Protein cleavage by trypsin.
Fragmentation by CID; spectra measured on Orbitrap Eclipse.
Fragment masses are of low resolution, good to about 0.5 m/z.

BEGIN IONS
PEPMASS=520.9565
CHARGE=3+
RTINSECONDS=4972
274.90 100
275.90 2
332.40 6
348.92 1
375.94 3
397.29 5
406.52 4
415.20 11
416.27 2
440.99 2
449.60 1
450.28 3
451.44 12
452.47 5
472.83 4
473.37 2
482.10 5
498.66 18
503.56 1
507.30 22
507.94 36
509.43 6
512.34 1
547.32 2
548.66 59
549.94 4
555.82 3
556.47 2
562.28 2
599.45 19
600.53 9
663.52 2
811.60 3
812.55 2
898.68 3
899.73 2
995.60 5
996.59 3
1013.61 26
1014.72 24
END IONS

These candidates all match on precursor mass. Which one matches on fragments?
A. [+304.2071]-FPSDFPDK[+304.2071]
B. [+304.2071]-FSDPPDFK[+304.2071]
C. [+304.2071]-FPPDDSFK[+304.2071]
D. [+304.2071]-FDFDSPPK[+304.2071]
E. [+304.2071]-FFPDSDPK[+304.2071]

Pick E, [+304.2071]-FFPDSDPK[+304.2071]. How many b and y ions match? 6 for A, 2 for B, 2 for C, 5 for D and 12 for E.

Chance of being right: 0.99
Peak annotations: [(274.90, "y2(2+)"), (332.40, "y3(2+)"), (375.94, "y4(2+)"), (397.29, "b4-H2O(2+)"), (406.52, "b4(2+)"), (451.44, "y1"), (472.83, "y6-H2O(2+)"), (482.10, "y6(2+)"), (498.66, "b6-H2O(2+)"), (507.30, "b6(2+)"), (548.66, "y2"), (599.45, "b2"), (600.53, "b2 isotope"), (663.52, "y3"), (811.60, "b4"), (812.55, "b4 isotope"), (898.68, "b5"), (899.73, "b5 isotope"), (995.60, "b6-H2O"), (996.59, "b6-H2O isotope"), (1013.61, "b6")]